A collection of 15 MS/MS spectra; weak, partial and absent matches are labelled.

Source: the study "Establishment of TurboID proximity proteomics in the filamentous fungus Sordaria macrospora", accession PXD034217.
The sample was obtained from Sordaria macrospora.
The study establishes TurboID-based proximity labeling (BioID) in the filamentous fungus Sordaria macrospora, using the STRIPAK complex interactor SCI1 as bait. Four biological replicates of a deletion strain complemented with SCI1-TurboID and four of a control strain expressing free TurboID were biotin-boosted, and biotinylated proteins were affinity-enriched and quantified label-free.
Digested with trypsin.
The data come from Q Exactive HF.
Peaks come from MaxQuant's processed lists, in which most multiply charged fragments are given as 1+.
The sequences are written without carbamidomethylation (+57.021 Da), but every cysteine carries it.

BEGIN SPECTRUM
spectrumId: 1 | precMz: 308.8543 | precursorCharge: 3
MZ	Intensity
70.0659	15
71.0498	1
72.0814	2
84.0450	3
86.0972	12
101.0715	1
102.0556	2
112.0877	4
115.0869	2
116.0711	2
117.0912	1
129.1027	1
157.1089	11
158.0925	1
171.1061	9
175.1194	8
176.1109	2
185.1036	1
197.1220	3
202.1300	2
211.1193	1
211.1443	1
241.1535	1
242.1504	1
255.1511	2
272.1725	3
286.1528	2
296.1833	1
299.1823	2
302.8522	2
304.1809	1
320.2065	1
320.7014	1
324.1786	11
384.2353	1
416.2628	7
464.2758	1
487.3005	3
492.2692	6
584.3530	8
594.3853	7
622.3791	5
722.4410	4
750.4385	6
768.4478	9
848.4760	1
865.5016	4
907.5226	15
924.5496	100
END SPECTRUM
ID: (fo)-RRPALQR
Match confidence: probable, 85%
Next best: something else, unlikely, 15%
Modifications: formylation on the N-terminus
Elemental formula: C38H69N17O10
Annotation: y1 at 175.1194 | y3 at 416.2628 | y4 at 487.3005 | y5 at 584.3530 | b1 at 185.1036 | b2(2+) at 171.1061 | b4(2+) at 255.1511 | b5 at 622.3791 | b6 at 750.4385 | y1-NH3 at 158.0925 | y2-NH3 at 286.1528 | b2-NH3 at 324.1786 | b3-NH3(2+) at 211.1193 | b4-NH3 at 492.2692 | a1 at 157.1089 | a5 at 594.3853 | a6 at 722.4410 | p-H2O(3+) at 302.8522 | p at 924.5496 | imm. P at 70.0659 | imm. Q-NH3 at 84.0450 | imm. L/I at 86.0972 | imm. Q at 101.0715 | imm. R-NH3 at 112.0877

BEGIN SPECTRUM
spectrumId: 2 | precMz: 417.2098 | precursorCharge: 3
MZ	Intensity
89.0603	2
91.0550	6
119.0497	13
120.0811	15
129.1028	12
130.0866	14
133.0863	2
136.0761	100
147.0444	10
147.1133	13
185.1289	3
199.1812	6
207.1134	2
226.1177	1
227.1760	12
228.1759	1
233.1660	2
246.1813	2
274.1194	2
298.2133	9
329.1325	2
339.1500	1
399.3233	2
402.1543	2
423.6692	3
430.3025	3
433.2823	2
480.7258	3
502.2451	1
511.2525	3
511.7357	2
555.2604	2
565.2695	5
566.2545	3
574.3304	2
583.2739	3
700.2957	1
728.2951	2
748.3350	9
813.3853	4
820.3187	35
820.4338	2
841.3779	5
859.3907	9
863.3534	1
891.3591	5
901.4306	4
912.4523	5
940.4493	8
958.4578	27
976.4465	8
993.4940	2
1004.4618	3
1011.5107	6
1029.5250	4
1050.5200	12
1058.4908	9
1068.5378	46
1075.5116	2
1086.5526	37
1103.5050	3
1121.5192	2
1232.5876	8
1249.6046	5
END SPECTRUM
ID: YGSFIVDALVK + a calcium ion in place of two protons (+37.947 Da) (site open)
Match confidence: probable, 90%
Annotation: y1 at 147.1133 | y2 at 246.1813 | y4 at 430.3025 | y5 at 583.2739 | y9 at 1029.5250 | y10 at 1086.5526 | b7 at 820.3187 | b8 at 891.3591 | b10 at 1103.5050 | y1-H2O at 129.1028 | y1-NH3 at 130.0866 | y5-H2O at 565.2695 | y5-NH3 at 566.2545 | y9-H2O at 1011.5107 | y10-H2O at 1068.5378 | a10 at 1075.5116 | AL internal at 185.1289 | imm. F at 120.0811 | imm. Y at 136.0761

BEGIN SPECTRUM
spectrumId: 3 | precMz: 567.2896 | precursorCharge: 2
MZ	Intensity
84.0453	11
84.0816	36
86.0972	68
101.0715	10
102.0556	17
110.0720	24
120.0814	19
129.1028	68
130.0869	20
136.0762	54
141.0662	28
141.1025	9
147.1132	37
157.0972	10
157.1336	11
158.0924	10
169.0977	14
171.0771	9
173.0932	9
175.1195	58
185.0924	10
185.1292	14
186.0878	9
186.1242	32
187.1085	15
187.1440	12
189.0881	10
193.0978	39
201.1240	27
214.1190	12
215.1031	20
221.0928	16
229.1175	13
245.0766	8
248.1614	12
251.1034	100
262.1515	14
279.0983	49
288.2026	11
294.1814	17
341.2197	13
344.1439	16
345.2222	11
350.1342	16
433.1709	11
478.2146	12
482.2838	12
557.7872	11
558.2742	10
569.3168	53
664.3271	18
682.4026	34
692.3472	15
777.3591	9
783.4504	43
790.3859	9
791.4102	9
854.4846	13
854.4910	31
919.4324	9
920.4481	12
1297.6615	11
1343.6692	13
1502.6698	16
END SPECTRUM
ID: DYATISHGLR isolated at M+1
Match confidence: confident, 99%
Modifications: none
Elemental formula: C49H77N15O16
Annotation: y1 at 175.1195 | y2 at 288.2026 | y3 at 345.2222 | y4 at 482.2838 | y5 at 569.3168 | y6 at 682.4026 | y7 at 783.4504 | y8 at 854.4846 | b2 at 279.0983 | b3 at 350.1342 | y1-NH3 at 158.0924 | b4-H2O at 433.1709 | a2 at 251.1034 | p-H2O(2+) at 557.7872 | p-NH3(2+) at 558.2742 | AT internal at 173.0932 | IS internal at 201.1240 | imm. L/I at 86.0972 | imm. H at 110.0720 | imm. Y at 136.0762

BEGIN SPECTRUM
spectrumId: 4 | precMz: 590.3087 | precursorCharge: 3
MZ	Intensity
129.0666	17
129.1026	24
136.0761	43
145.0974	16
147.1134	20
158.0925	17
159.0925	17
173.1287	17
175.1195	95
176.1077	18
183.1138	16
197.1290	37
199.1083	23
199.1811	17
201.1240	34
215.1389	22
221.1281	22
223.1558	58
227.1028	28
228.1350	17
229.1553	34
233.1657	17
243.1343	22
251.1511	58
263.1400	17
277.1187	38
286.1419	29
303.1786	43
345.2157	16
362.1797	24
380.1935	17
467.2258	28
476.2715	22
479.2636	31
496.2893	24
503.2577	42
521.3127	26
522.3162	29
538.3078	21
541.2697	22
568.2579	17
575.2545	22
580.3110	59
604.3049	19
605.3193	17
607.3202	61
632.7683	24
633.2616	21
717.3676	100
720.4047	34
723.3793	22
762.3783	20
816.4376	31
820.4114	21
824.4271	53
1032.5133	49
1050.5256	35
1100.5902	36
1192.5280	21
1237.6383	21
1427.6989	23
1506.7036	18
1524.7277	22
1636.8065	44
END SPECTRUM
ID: VDIFEIPETGQYTVR isolated at M+2
Match confidence: probable, 90%
Modifications: none
Elemental formula: C80H123N19O26
Annotation: y1 at 175.1195 | y6 at 723.3793 | y7 at 824.4271 | y9 at 1050.5256 | b5 at 604.3049 | y1-NH3 at 158.0925 | y9-H2O at 1032.5133 | imm. Y at 136.0761

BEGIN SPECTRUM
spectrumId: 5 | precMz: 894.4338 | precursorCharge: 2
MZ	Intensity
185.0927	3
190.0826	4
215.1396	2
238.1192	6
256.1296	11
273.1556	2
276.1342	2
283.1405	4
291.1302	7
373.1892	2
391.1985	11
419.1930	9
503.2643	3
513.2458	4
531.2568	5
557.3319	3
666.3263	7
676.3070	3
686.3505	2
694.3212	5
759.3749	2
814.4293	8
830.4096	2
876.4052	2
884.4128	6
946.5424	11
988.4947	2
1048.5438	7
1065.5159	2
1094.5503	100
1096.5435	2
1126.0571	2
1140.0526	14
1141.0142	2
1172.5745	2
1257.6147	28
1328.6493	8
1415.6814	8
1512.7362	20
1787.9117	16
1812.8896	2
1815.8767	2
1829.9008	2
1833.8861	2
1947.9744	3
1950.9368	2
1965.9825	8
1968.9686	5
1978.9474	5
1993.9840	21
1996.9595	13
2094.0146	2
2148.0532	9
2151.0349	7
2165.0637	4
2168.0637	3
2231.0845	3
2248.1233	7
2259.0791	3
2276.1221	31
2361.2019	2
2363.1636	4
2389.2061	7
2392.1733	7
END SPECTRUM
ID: AGFPSAYPIS(fo)TQTYTR
Match confidence: unlikely, 15%
Next best: AGFPSAYPIST(fo)QTYTR, unlikely, 10%; AGFPSAYPISTQT(fo)YTR, unlikely, 10%; AGFPSAYPISTQTYT(fo)R, unlikely, 10%; something else, possible, 55%
Annotation for the leading candidate: y7 at 884.4128 | y9 at 1094.5503 | y10 at 1257.6147 | y11 at 1328.6493 | y12 at 1415.6814 | y13 at 1512.7362 | y14(2+) at 830.4096 | b3 at 276.1342 | b4 at 373.1892 | b6 at 531.2568 | b7 at 694.3212 | b6-H2O at 513.2458 | b7-H2O at 676.3070 | a6 at 503.2643 | a7 at 666.3263 | PSA-H2O internal at 238.1192 | PSA internal at 256.1296 | PSAY internal at 419.1930

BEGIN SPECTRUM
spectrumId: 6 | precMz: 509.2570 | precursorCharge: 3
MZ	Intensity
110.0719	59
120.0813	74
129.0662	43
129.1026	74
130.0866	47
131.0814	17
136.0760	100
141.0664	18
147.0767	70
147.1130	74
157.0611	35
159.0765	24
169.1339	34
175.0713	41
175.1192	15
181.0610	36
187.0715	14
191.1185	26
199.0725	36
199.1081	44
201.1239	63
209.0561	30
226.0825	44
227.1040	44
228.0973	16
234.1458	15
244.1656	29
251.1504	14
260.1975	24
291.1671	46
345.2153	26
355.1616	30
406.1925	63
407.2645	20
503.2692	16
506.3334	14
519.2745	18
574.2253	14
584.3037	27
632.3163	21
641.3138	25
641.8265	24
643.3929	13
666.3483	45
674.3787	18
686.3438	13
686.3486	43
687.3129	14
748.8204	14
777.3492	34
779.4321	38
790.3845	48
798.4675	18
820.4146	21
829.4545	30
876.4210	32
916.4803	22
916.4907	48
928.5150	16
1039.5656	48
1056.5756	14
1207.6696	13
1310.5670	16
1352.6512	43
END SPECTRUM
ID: ENPEQVS(fo)AHVFLK
Match confidence: probable, 90%
Modifications: formylation on S7
Elemental formula: C68H104N18O22
Annotation: y1 at 147.1130 | y2 at 260.1975 | y3 at 407.2645 | y4 at 506.3334 | y5 at 643.3929 | y7 at 829.4545 | y8 at 928.5150 | y9 at 1056.5756 | y1-H2O at 129.1026 | y1-NH3 at 130.0866 | y9-NH3 at 1039.5656 | y10-H2O(2+) at 584.3037 | b2-H2O at 226.0825 | PEQ internal at 355.1616 | imm. H at 110.0719 | imm. F at 120.0813

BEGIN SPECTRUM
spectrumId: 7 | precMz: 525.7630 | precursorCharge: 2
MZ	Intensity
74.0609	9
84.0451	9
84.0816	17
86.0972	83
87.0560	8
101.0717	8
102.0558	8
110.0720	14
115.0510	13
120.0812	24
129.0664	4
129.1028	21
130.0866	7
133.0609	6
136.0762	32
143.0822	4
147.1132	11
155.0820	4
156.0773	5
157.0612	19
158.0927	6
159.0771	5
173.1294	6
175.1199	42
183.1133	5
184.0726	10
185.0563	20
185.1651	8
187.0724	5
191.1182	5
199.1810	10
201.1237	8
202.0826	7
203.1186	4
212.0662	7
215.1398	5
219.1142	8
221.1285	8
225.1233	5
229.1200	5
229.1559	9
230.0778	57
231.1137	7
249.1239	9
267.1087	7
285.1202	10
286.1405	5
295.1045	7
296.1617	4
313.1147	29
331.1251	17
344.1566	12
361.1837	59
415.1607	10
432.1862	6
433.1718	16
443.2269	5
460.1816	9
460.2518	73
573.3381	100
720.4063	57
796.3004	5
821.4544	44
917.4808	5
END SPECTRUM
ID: N(deam)NTFLVGER
Match confidence: possible, 60%
Next best: NN(deam)TFLVGER, possible, 40%
Annotation for the leading candidate: y1 at 175.1199 | y3 at 361.1837 | y4 at 460.2518 | y5 at 573.3381 | y6 at 720.4063 | y7 at 821.4544 | b2 at 230.0778 | b3 at 331.1251 | y1-NH3 at 158.0927 | y3-NH3 at 344.1566 | y4-NH3 at 443.2269 | y8-H2O at 917.4808 | b2-H2O at 212.0662 | b3-H2O at 313.1147 | b4-H2O at 460.1816 | a2 at 202.0826 | GE-CO internal at 159.0771 | GE internal at 187.0724 | TF-CO internal at 221.1285 | TF-H2O internal at 231.1137 | TF internal at 249.1239 | VGE internal at 286.1405 | imm. T at 74.0609 | imm. E-H2O at 84.0451 | imm. L/I at 86.0972 | imm. N at 87.0560 | imm. E at 102.0558 | imm. F at 120.0812

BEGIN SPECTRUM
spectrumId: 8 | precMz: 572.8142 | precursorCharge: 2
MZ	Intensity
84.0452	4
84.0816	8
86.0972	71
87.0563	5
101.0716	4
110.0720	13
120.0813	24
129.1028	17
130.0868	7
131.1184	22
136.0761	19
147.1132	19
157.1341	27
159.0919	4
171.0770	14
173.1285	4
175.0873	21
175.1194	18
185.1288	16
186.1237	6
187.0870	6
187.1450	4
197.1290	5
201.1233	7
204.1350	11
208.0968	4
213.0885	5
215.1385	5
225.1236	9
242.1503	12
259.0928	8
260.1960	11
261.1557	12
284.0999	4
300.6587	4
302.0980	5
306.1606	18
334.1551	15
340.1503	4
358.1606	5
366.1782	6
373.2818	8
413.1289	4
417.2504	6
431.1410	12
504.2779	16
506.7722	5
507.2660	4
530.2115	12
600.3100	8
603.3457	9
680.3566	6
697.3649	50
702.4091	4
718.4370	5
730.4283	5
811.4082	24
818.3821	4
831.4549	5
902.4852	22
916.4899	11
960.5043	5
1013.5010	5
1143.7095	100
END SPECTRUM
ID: (fo)-ITAEVDSILR
Match confidence: likely, 65%
Next best: IT(fo)AEVDSILR, unlikely, 10%; something else, unlikely, 25%
Annotation for the leading candidate: y1 at 175.1194 | y5 at 603.3457 | y6 at 702.4091 | y7 at 831.4549 | y8 at 902.4852 | b2-H2O at 225.1236 | a2 at 215.1385 | imm. E-H2O at 84.0452 | imm. L/I at 86.0972

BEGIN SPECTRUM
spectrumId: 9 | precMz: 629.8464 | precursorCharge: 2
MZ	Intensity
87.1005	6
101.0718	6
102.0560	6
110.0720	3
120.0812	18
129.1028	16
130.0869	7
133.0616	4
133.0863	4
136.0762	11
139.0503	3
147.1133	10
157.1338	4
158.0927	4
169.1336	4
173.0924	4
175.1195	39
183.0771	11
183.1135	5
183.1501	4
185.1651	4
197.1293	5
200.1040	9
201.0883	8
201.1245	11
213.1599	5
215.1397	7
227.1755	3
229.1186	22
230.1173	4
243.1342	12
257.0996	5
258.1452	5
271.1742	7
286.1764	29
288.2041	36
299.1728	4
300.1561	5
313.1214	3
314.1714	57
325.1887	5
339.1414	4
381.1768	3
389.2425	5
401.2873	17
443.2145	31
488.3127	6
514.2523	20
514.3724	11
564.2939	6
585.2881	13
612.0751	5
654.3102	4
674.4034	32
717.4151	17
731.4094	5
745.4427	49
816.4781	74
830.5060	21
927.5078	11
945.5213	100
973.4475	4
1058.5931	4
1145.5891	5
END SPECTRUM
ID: (fo)-TAIEAACLLLR
Match confidence: probable, 90%
Modifications: formylation on the N-terminus
Elemental formula: C54H95N15O17S
Annotation: y1 at 175.1195 | y2 at 288.2041 | y3 at 401.2873 | y4 at 514.3724 | y5 at 674.4034 | y6 at 745.4427 | y7 at 816.4781 | y8 at 945.5213 | b2 at 201.0883 | b3 at 314.1714 | b4 at 443.2145 | b5 at 514.2523 | b6 at 585.2881 | y1-NH3 at 158.0927 | y2-NH3 at 271.1742 | y8-H2O at 927.5078 | b2-H2O at 183.0771 | a1 at 102.0560 | a2 at 173.0924 | a3 at 286.1764 | IE-CO internal at 215.1397 | LL internal at 227.1755 | IE internal at 243.1342

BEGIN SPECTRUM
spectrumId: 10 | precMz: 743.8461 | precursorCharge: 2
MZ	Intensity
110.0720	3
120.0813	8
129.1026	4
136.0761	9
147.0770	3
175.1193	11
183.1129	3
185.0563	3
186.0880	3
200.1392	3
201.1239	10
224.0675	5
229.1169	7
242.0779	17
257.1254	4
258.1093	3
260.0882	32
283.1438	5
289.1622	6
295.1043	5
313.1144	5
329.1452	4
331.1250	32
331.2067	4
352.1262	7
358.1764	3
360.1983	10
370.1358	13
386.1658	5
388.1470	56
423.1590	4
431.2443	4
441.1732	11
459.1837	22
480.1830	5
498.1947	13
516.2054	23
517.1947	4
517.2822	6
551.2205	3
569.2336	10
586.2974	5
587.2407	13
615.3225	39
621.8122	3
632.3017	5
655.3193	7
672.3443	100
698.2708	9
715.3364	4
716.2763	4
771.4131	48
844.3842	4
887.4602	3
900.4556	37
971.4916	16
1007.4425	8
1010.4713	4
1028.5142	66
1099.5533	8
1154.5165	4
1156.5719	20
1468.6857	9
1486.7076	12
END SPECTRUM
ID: (fo)-SSGAGAGAEVGPSAANR
Match confidence: likely, 65%
Next best: S(fo)SGAGAGAEVGPSAANR, unlikely, 10%; SS(fo)GAGAGAEVGPSAANR, unlikely, 10%
Annotation for the leading candidate: y1 at 175.1193 | y2 at 289.1622 | y3 at 360.1983 | y6 at 615.3225 | y7 at 672.3443 | y8 at 771.4131 | y9 at 900.4556 | y10 at 971.4916 | y11 at 1028.5142 | y12 at 1099.5533 | y13 at 1156.5719 | b3 at 260.0882 | b4 at 331.1250 | b5 at 388.1470 | b6 at 459.1837 | b7 at 516.2054 | b8 at 587.2407 | y7-NH3 at 655.3193 | b2-H2O at 185.0563 | b3-H2O at 242.0779 | b4-H2O at 313.1144 | b5-H2O at 370.1358 | b6-H2O at 441.1732 | b7-H2O at 498.1947 | b8-H2O at 569.2336 | b9-H2O at 698.2708 | AN internal at 186.0880 | EV-CO internal at 201.1239 | EV internal at 229.1169 | AAN internal at 257.1254 | GAE internal at 258.1093 | AGAE internal at 329.1452

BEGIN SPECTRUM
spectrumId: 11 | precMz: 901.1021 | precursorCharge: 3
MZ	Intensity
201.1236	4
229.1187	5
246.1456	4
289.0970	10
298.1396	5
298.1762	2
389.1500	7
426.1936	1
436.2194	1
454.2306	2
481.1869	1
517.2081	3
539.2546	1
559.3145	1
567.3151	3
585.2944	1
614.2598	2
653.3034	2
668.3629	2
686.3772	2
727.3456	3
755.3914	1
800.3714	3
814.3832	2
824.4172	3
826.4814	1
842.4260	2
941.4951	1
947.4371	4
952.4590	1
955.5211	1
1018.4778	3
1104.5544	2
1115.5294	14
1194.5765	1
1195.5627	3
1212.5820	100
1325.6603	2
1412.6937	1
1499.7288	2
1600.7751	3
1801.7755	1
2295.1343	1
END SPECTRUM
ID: (fo)-SICQPISSSITSSLPPAFFNSGYGR
Match confidence: likely, 65%
Next best: S(fo)ICQPISSSITSSLPPAFFNSGYGR, unlikely, 25%
Annotation for the leading candidate: y5 at 539.2546 | y6 at 653.3034 | y7 at 800.3714 | y8 at 947.4371 | y9 at 1018.4778 | y10 at 1115.5294 | y11 at 1212.5820 | y12 at 1325.6603 | y13 at 1412.6937 | y14 at 1499.7288 | y15 at 1600.7751 | b2 at 229.1187 | b3 at 389.1500 | b4 at 517.2081 | b5 at 614.2598 | b6 at 727.3456 | b7 at 814.3832 | y11-H2O at 1194.5765 | y11-NH3 at 1195.5627 | y22-H2O at 2295.1343 | a2 at 201.1236 | CQ internal at 289.0970 | PIS internal at 298.1762

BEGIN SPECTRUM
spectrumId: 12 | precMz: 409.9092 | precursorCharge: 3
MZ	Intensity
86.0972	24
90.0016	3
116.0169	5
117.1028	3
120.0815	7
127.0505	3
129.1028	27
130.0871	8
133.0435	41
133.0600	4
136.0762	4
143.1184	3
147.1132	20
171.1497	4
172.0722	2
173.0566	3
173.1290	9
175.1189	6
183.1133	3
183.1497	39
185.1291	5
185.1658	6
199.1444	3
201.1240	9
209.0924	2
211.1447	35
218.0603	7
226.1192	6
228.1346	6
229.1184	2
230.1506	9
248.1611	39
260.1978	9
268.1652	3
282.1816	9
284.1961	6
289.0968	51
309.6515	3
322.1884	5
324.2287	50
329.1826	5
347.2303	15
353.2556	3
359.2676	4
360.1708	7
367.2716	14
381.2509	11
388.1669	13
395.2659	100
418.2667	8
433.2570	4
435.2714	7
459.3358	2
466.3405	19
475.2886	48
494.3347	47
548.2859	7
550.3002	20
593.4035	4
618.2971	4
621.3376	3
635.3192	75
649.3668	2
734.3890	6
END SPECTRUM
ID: PILAVVCGAVTK
Match confidence: confident, 99%
Modifications: only the fixed ones
Elemental formula: C55H98N14O15S
Annotation: y1 at 147.1132 | y2 at 248.1611 | y3 at 347.2303 | y4 at 418.2667 | y5 at 475.2886 | y6 at 635.3192 | y7 at 734.3890 | b2 at 211.1447 | b3 at 324.2287 | b4 at 395.2659 | b5 at 494.3347 | b6 at 593.4035 | y1-H2O at 129.1028 | y1-NH3 at 130.0871 | y2-H2O at 230.1506 | y4-NH3(2+) at 201.1240 | y6-NH3 at 618.2971 | y6-NH3(2+) at 309.6515 | a2 at 183.1497 | a4 at 367.2716 | a5 at 466.3405 | VV-CO internal at 171.1497 | LA internal at 185.1291 | VV internal at 199.1444 | CG internal at 218.0603 | GAV internal at 228.1346 | LAV internal at 284.1961 | CGA internal at 289.0968 | GAVT internal at 329.1826 | VCGA internal at 388.1669 | imm. L/I at 86.0972 | imm. C(cam) at 133.0435

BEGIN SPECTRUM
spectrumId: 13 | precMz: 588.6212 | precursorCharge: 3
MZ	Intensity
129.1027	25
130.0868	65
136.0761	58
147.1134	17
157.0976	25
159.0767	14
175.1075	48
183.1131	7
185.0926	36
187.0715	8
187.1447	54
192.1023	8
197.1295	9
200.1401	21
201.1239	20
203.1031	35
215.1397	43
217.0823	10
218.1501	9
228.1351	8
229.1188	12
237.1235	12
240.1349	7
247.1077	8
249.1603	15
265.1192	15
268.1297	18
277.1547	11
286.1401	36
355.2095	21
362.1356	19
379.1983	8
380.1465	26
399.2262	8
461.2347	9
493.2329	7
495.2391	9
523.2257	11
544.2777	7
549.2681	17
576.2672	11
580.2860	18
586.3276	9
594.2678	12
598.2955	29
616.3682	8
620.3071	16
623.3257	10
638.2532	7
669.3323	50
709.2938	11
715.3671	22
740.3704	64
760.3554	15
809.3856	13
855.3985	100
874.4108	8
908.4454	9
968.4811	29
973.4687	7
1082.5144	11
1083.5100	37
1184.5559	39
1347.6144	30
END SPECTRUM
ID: TTTLYTDIDAAS(fo)QHAK
Match confidence: probable, 90%
Modifications: formylation on S12
Elemental formula: C75H118N20O29
Annotation: y1 at 147.1134 | y2 at 218.1501 | y3 at 355.2095 | y5 at 598.2955 | y6 at 669.3323 | y7 at 740.3704 | y8 at 855.3985 | y9 at 968.4811 | y10 at 1083.5100 | y11 at 1184.5559 | y12 at 1347.6144 | b2 at 203.1031 | y1-H2O at 129.1027 | y1-NH3 at 130.0868 | y2-H2O at 200.1401 | y2-NH3 at 201.1239 | y5-H2O at 580.2860 | b2-H2O at 185.0926 | b3-H2O at 286.1401 | b4-H2O at 399.2262 | a2 at 175.1075 | DA-CO internal at 159.0767 | DA internal at 187.0715 | TL-CO internal at 187.1447 | TL-H2O internal at 197.1295 | TL internal at 215.1397 | TD internal at 217.0823 | DI internal at 229.1188 | YT-CO internal at 237.1235 | YT-H2O internal at 247.1077 | LY-CO internal at 249.1603 | YT internal at 265.1192 | LY internal at 277.1547 | YTD-H2O internal at 362.1356 | YTD internal at 380.1465 | LYTD internal at 493.2329 | imm. Y at 136.0761

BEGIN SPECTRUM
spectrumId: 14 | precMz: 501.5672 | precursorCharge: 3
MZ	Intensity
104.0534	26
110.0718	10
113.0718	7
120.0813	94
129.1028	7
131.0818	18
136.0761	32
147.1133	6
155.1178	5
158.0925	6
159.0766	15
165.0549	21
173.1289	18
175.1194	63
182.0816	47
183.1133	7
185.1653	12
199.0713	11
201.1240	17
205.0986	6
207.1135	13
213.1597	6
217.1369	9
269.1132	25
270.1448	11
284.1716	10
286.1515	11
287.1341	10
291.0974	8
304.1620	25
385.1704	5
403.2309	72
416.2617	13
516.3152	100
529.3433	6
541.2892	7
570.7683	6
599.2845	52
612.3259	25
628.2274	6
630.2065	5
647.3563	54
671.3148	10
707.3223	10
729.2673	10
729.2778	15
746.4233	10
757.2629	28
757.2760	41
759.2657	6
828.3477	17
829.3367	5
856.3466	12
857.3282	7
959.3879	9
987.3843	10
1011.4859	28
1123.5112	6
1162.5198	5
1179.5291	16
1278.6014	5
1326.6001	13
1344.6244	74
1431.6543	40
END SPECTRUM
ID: ASFGEGGEVMLVER with a sodium ion in place of a proton (+21.982 Da) (unlocalised)
Match confidence: probable, 90%
Annotation: y1 at 175.1194 | y2 at 304.1620 | y3 at 403.2309 | y4 at 516.3152 | y5 at 647.3563 | y6 at 746.4233 | y9 at 1011.4859 | y10(2+) at 570.7683 | y11(2+) at 599.2845 | y12 at 1344.6244 | y13 at 1431.6543 | b2 at 159.0766 | b8 at 757.2760 | b9 at 856.3466 | b10 at 987.3843 | y1-NH3 at 158.0925 | y2-H2O at 286.1515 | y2-NH3 at 287.1341 | y10-NH3 at 1123.5112 | y12-H2O at 1326.6001 | y13-H2O(2+) at 707.3223 | a2 at 131.0818 | a8 at 729.2778 | a9 at 828.3477 | a10 at 959.3879 | LV-CO internal at 185.1653 | FG internal at 205.0986 | LV internal at 213.1597 | imm. M at 104.0534 | imm. F at 120.0813

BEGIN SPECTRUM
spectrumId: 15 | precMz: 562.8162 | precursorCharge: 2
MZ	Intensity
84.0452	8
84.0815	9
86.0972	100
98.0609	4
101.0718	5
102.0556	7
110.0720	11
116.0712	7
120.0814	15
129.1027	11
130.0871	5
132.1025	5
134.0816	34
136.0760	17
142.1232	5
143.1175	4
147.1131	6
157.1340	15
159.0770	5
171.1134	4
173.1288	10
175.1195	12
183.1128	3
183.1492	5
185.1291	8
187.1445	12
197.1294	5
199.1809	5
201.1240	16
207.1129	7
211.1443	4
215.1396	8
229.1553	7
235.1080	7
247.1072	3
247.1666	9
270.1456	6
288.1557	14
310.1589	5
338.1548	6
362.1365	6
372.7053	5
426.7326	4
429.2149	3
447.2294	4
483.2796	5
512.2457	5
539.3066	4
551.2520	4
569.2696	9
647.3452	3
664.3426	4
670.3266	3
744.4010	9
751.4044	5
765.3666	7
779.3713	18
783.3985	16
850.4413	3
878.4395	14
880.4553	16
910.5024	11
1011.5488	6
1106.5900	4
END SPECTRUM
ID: LTAERPDPIL
Match confidence: likely, 75%
Next best: something else, unlikely, 25%
Annotation: y1 at 132.1025 | y8 at 910.5024 | y9 at 1011.5488 | b2 at 215.1396 | b7 at 783.3985 | b8 at 880.4553 | b2-H2O at 197.1294 | a2 at 187.1445 | imm. E-H2O at 84.0452 | imm. L/I at 86.0972 | imm. E at 102.0556